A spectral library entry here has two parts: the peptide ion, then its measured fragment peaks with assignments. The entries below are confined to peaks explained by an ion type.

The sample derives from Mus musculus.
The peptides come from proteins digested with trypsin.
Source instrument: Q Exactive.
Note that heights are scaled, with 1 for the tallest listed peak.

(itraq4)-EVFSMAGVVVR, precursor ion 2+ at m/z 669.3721
102.055=0.083 "imm(E)"
120.081=0.538 "imm(F)"
145.108=0.553 "whole tag"
158.092=0.116 "y1-NH3"
175.119=0.790 "y1"
246.157=0.522 "a1"
257.161=0.102 "y2-NH3"
274.152=1.000 "b1"
292.178=0.071 "y6-NH3^2+"
345.225=0.104 "a2"
373.220=0.353 "b2"
492.294=0.200 "a3"
520.288=0.156 "b3"
529.347=0.120 "y5"
579.329=0.075 "a4"
589.309=0.151 "b4-H2O"
600.384=0.220 "y6"
607.323=0.153 "b4"
731.423=0.244 "y7"
818.456=0.572 "y8"
866.419=0.213 "b7"
965.524=0.770 "y9"
1064.592=0.644 "y10"
Match probability: 99%